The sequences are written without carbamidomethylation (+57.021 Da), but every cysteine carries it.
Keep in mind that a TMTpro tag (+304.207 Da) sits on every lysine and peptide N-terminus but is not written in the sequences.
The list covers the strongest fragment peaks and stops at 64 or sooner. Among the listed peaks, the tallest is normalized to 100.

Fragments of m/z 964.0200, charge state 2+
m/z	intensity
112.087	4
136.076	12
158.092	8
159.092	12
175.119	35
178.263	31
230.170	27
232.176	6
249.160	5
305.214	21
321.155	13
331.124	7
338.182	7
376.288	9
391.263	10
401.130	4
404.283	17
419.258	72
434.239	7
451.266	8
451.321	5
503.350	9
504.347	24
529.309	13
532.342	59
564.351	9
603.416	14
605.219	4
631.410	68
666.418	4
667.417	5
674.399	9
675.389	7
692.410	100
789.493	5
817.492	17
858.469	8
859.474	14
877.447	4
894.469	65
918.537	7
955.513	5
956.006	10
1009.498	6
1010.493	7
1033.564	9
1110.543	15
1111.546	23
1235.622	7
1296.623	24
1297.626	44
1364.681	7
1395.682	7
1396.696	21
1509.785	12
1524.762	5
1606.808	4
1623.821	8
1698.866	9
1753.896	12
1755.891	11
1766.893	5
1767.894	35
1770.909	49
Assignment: NLVWTDSDQLLYR
Posterior probability: 99%
Alternative assignments: none
Mods: only the fixed ones | Matched intensity: 61% | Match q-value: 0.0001 | Protein match: Large ribosomal subunit protein mL37 (Mrpl37, Q921S7) | Measured neutral mass: 1926.025 Da | Order taken from the database: S7-D8
Peak labels: 112.087 [immonium R-NH3]; 136.076 [immonium Y]; 158.092 [y1-NH3]; 159.092 [immonium W]; 175.119 [y1]; 305.214 [intact tag]; 321.155 [y2-NH3]; 331.124 [int(SDQ)]; 338.182 [y2]; 391.263 [a1]; 419.258 [b1]; 434.239 [y3-NH3]; 451.266 [y3]; 504.347 [a2]; 532.342 [b2]; 564.351 [y4]; 603.416 [a3]; 631.410 [b3]; 675.389 [y5-NH3]; 692.410 [y5]; 789.493 [a4]; 817.492 [b4]; 877.447 [y7-NH3]; 894.469 [y7]; 918.537 [b5]; 1009.498 [y8]; 1010.493 [y8 M+1]; 1033.564 [b6]; 1110.543 [y9]; 1235.622 [b8]; 1296.623 [y10]; 1395.682 [y11]

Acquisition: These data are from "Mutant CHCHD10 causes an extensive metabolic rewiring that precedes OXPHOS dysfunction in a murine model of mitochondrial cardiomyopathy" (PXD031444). The sample was prepared from Mus musculus. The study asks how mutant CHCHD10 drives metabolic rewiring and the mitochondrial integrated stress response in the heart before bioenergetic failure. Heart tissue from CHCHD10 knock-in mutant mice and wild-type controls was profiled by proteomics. The sample: material: heart. The enzyme used for digestion was trypsin. Mass spectrometer Orbitrap Fusion Lumos, fragmentation HCD.